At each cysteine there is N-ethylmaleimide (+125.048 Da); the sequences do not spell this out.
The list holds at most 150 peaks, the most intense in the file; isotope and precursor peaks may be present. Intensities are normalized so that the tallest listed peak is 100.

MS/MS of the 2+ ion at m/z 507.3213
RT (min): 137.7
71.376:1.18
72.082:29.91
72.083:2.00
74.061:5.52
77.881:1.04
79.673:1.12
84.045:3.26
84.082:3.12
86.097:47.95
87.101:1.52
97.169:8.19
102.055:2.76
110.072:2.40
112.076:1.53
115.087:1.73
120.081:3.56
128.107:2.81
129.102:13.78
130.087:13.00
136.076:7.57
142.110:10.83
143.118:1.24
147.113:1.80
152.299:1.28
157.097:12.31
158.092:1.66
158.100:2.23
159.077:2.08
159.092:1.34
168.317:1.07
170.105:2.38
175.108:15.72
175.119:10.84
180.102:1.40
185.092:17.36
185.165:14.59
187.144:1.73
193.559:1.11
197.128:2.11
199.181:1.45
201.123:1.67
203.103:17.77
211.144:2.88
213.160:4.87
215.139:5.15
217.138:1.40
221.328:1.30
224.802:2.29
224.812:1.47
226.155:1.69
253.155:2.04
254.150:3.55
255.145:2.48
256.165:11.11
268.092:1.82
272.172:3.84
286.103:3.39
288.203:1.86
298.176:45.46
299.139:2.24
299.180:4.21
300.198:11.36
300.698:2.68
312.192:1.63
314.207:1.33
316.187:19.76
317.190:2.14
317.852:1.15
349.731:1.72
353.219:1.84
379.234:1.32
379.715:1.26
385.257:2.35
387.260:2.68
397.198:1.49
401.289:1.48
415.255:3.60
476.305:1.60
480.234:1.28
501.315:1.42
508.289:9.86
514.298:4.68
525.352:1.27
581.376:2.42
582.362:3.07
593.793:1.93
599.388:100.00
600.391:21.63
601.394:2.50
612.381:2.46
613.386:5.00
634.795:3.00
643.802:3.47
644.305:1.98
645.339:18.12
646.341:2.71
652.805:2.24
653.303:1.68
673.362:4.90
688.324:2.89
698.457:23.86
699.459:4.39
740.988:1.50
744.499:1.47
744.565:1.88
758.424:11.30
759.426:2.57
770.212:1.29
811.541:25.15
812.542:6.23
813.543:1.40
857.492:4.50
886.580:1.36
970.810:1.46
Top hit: TTLVPTLIR
How sure: secure
Elemental formula: C46H84N12O13; Theoretical neutral mass: 1012.6281 Da; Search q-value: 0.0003; Observed mass: 1012.628 Da
Fragment annotation:
* 175.119 = y(1) +R
* 288.203 = y(2) +I
* 401.289 = y(3) +L
* 599.388 = y(5) +PT
* 300.198 = y(5)++
* 698.457 = y(6) +V
* 349.731 = y(6)++
* 811.541 = y(7) +L
* 203.103 = b(2) +TT
* 316.187 = b(3) +L
* 415.255 = b(4) +V
* 158.092 = y(1)-NH3
* 581.376 = y(5)-H2O
* 582.362 = y(5)-NH3
* 185.092 = b(2)-H2O
* 298.176 = b(3)-H2O
* 74.061 = a(1)
* 175.108 = a(2)
* 387.260 = a(4)
* 185.165 = internal LV-CO
* 187.144 = internal TL-CO
* 197.128 = internal VP
* 213.160 = internal LV
* 215.139 = internal TL
* 312.192 = internal PTL
* 314.207 = internal TLV
* 72.082 = V immonium
* 86.097 = L/I immonium
* 87.101 = L/I immonium 13C
* 299.180 = b(3)-H2O 13C
* 300.698 = y(5)++ 13C
* 317.190 = b(3) 13C
* 600.391 = y(5) 13C
* 601.394 = y(5) 13C2
* 699.459 = y(6) 13C
* 812.542 = y(7) 13C
* 813.543 = y(7) 13C2

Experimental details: organism=Drosophila melanogaster. The study asks how the E3 ubiquitin ligase Hakai contributes to the m6A mRNA methyltransferase complex in Drosophila S2R+ cells. Proteome analyses compared Hakai-depleted cells with lacZ dsRNA control cells using SILAC forward and reverse label swaps, and label-free proteomes were acquired for control knockdowns. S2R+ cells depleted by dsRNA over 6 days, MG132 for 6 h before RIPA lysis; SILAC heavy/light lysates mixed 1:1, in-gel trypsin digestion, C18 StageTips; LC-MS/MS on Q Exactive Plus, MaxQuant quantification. Sample details: strain: S2R+; material: cells; genotype: control knockdown (lacZ dsRNA). The protein sample was treated with trypsin for digestion. Fragment spectra were generated by HCD and measured on Q Exactive Plus.